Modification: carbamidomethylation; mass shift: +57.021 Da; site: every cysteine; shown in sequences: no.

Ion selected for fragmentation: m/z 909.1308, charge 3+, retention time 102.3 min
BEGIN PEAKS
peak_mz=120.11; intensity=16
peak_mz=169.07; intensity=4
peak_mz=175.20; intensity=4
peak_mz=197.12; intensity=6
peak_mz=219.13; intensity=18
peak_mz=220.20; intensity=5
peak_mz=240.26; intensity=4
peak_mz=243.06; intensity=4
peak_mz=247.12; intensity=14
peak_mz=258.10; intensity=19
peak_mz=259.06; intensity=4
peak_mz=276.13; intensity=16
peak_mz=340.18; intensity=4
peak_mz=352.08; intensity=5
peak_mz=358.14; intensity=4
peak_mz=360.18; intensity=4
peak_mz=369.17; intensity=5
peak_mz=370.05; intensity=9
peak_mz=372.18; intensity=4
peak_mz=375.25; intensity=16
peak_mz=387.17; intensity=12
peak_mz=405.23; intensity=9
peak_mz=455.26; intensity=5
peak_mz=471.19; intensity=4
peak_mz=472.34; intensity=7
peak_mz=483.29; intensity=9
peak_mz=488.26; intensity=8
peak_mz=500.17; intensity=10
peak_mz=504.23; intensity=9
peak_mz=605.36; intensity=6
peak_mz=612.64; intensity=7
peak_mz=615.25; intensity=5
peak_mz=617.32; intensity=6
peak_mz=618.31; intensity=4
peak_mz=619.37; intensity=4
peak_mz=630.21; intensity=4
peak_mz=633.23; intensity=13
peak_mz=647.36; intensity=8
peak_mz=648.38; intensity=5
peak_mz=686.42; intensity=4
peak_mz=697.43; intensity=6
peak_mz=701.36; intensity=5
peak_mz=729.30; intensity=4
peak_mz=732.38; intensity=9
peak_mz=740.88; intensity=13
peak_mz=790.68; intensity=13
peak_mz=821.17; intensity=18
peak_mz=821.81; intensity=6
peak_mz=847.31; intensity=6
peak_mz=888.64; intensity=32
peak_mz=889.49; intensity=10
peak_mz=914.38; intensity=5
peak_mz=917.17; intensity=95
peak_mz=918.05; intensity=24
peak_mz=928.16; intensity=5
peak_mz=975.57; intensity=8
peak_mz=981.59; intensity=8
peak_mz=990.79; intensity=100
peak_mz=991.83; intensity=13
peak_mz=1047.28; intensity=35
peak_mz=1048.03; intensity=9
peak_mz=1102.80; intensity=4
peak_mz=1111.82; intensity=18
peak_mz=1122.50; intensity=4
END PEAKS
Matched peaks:
175.20 y1
617.32 y5
732.38 y6
847.31 y7
975.57 y8
1122.50 y9
697.43 y12 2+
740.88 y13 2+
790.68 y14 2+
888.64 y16 2+
917.17 y17 2+
990.79 y18 2+
1047.28 y19 2+
1111.82 y20 2+
247.12 b2
375.25 b3
504.23 b4
633.23 b5
471.19 y4-NH3
358.14 b3-NH3
615.25 b5-H2O
729.30 b6-NH3
219.13 a2
120.11 F immonium
Putative IDs:
1. VFQEEIFGPVVSVATFKDDEEALR: firm, 99%
Modifications: none
Chemical formula: C124H189N29O40
Calculated mass: 2724.3647 Da
Mass error: +2.2 ppm
Explained intensity: 60%
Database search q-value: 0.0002
Protein match: Aldehyde dehydrogenase (NS319_00035, A0A147I9R1)
Order not shown by the fragments: V1-F2, P9-V10, V13-T15, E20-L23

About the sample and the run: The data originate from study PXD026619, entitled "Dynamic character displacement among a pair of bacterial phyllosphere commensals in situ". The study's record names Rhizobium sp. Leaf68 and Sphingomonas sp. Leaf257. Cleaved with trypsin. Instrument: Orbitrap Fusion; fragmentation: HCD. Low-resolution MS/MS; allow 0.5 m/z on fragment masses.